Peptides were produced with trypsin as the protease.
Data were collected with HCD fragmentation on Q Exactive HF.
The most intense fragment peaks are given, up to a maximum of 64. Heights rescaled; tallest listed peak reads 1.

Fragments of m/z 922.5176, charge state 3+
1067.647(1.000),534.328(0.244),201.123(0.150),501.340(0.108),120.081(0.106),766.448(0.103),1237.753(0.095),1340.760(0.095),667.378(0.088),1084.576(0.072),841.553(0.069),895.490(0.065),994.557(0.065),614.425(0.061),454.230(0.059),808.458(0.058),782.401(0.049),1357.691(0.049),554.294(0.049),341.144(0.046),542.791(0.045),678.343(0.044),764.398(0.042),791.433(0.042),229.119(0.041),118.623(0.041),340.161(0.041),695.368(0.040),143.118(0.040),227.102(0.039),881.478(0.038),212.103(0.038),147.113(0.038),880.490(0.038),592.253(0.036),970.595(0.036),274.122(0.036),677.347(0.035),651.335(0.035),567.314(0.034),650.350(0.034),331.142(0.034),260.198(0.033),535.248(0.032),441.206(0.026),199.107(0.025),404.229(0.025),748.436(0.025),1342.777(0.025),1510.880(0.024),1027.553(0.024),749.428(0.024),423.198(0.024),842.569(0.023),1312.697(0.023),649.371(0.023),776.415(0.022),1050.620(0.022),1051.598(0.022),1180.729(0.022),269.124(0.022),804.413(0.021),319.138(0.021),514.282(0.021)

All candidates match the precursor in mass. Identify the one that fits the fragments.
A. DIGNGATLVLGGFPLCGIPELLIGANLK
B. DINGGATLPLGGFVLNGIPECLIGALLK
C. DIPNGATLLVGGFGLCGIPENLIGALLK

Answer C: DIPNGATLLVGGFGLCGIPENLIGALLK.

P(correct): 0.99
What each peak is: 147.113 [y_1], 260.198 [y_2], 501.340 [y_5], 614.425 [y_6], 841.553 [y_8], 970.595 [y_9], 1067.647 [y_10], 534.328 [y_10^2], 1180.729 [y_11], 1237.753 [y_12], 1340.760 [y_13], 1510.880 [y_15], 229.119 [b_2], 782.401 [b_8], 895.490 [b_9], 994.557 [b_10], 1312.697 [b_14], 1050.620 [y_10-17], 764.398 [b_8-18], 201.123 [a_2], 199.107 [internal-PE-28], 212.103 [internal-PN], 227.102 [internal-PE], 269.124 [internal-PNG], 274.122 [internal-GLC], 319.138 [internal-GGFG], 331.142 [internal-GLCG], 340.161 [internal-PNGA], 341.144 [internal-PEN], 454.230 [internal-IPEN], 554.294 [internal-PNGATL], 567.314 [internal-PENLI], 120.081 [immonium F]